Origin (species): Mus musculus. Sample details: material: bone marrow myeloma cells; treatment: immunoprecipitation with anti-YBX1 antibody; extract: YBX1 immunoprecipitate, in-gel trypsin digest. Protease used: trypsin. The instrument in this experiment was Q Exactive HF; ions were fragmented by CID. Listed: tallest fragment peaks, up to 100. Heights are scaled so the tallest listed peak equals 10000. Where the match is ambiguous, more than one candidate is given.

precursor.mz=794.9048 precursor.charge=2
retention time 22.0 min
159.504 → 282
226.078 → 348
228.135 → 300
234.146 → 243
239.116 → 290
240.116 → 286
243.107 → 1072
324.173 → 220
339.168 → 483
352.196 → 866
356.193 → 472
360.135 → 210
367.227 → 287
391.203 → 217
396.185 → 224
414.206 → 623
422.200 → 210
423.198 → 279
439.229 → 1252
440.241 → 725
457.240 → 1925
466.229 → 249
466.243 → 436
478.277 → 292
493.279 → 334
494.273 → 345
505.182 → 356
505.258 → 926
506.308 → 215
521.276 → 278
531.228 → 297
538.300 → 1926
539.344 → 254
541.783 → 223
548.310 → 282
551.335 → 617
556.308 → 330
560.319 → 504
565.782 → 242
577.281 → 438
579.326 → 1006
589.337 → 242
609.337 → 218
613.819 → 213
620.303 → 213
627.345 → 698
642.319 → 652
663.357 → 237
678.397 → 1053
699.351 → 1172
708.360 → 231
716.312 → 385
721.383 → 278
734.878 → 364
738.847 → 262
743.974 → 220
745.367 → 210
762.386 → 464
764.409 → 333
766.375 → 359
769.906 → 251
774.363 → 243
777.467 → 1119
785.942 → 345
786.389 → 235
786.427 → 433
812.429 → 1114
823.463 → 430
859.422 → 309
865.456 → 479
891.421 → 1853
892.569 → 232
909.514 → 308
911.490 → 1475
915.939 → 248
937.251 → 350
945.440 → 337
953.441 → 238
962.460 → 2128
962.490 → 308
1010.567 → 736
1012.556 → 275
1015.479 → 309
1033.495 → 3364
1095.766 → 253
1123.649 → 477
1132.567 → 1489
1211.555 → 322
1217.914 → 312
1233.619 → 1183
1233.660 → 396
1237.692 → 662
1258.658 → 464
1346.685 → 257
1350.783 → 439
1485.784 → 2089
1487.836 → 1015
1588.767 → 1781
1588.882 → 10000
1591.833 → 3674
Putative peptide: (cam)-NALTVAAEDSGVQTR (70%)
Observed mass: 1587.795 Da
Peak assignments: b2-NH3+ 226.08, b2+ 243.11, b3-NH3+ 339.17, b3+ 356.19, b4-H2O+ 439.23, b4+ 457.24, b5-H2O+ 538.30, b5+ 556.31, y5+ 560.32, b6-H2O+ 609.34, b6+ 627.35, y7+ 762.39, p-NH3++ 786.39, y8+ 891.42, y9-NH3+ 945.44, y9+ 962.46, y10-H2O+ 1015.48, y10+ 1033.50, y11+ 1132.57, y12+ 1233.62, y13+ 1346.69